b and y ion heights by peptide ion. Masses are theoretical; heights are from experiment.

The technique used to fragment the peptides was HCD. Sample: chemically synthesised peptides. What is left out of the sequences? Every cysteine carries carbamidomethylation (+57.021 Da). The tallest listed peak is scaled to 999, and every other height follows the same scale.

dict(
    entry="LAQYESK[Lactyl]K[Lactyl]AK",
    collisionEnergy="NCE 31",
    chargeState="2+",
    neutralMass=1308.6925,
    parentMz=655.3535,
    mz_values=[997.520,834.457,705.414,185.128,313.187,418.266,147.113,218.150,618.382,1196.616,1125.579,499.264,563.293,353.211,605.293,476.250,417.732,582.301,1092.557],
    intensity_values=[999,730,637,575,405,323,274,245,206,180,179,82,58,46,45,34,33,11,4],
    ann=["y7","y6","y5","b2","b3","y3","y1","y2","y4","y9","y8","y7++","y8++","y5++","b5","b4","y6++","b9++","b8"]
)

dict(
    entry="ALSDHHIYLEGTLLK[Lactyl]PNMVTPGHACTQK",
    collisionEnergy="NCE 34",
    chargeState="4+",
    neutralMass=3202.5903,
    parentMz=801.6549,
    mz_values=[774.389,661.305,937.453,469.230,669.328,590.293,618.804,1050.537,525.772,1179.579,1563.817,725.870,185.128,801.367,1236.601,147.113,1450.733,882.470,1337.648,387.698,782.412,272.160,376.219,401.187,524.246,1763.933,275.171],
    intensity_values=[999,862,845,592,499,491,457,441,435,383,270,259,238,211,199,198,173,161,134,128,124,119,114,85,81,72,68],
    ann=["b7","b6","b8","b8++","b12++","b10++","b11++","b9","b9++","b10","b14","b13++","b2","y7","b11","y1","b13","b15++","b12","b7++","b14++","b3","y3","y7++","b5","b15","y2"]
)

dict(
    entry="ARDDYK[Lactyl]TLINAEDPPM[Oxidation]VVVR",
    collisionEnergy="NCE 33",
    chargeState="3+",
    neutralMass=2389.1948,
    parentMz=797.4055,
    mz_values=[813.465,1035.510,407.236,922.427,821.379,175.119,716.412,1148.595,1577.744,928.492,358.710,1242.615,667.341,311.135,461.717,458.199,621.263,1057.535,1128.572,411.193,1262.638,373.256,518.259,472.324,1462.717,1333.675,464.750,274.187,619.360,228.146,1355.699,837.902,574.801,343.172],
    intensity_values=[999,490,410,275,230,214,207,206,136,120,119,113,109,108,104,92,77,75,71,67,66,49,46,45,40,39,37,34,28,25,20,18,16,13],
    ann=["y7","b8","y7++","b7","b6","y1","y6","b9","b13","y8","y6++","y11","b11++","b5++","b7++","b4","b5","y9","y10","b6++","b10","y3","b8++","y4","b12","b11","y8++","y2","y5","b2","y12","b14++","b9++","b3"]
)

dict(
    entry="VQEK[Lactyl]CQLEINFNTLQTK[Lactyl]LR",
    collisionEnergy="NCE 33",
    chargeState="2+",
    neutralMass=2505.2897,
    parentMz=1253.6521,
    mz_values=[1306.711,1548.838,1419.795,228.134,1192.668,175.119,1661.922,1045.600,717.425,557.293,357.177,589.367,830.509,288.203,1789.981,931.557,488.319],
    intensity_values=[999,596,552,433,429,325,320,308,258,250,216,198,184,181,176,169,168],
    ann=["y10","y12","y11","b2","y9","y1","y13","y8","y5","b4","b3","y4","y6","y2","y14","y7","y3"]
)